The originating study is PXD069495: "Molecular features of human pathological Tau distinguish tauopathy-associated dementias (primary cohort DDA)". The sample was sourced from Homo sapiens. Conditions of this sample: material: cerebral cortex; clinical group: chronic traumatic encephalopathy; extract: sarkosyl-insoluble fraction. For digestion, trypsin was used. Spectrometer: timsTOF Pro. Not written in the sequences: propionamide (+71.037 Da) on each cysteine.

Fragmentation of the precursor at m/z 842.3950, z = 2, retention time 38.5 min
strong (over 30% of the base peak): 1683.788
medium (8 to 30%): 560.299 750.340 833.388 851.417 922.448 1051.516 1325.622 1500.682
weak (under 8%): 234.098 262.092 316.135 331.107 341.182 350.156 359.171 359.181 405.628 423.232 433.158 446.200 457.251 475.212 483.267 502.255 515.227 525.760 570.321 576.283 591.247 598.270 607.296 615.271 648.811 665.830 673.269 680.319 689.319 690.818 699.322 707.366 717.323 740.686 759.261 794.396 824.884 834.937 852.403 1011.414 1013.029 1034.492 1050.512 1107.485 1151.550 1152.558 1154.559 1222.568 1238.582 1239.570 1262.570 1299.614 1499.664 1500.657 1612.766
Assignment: AICSSTQAGSFHFTR
ID confidence: 99%
Alternatives: nothing close
Modified residues: only the fixed ones
Elemental formula: C72H110N22O23S
Monoisotopic mass: 1682.7835 Da
Precursor error: -4.8 ppm
Matched intensity: 71%
Cleavages seen: 12 of 14
Stretches of unproven order: F13-R15
Ion assignments: {"b3+": 359.171, "y3+": 423.232, "b4+": 446.200, "b5-H2O+": 515.227, "y9++": 525.760, "y4+": 560.299, "y10++": 576.283, "y5+": 707.366, "y13++": 750.340, "y6+": 794.396, "b8+": 833.388, "y7+": 851.417, "y8+": 922.448, "y9+": 1050.512, "y9+ iso1": 1051.516, "b11-NH3+": 1107.485, "y10+": 1151.550, "y11+": 1238.582, "y12+": 1325.622, "y13+": 1499.664, "y13+ iso1": 1500.657, "y14+": 1612.766, "prec+": 1683.788}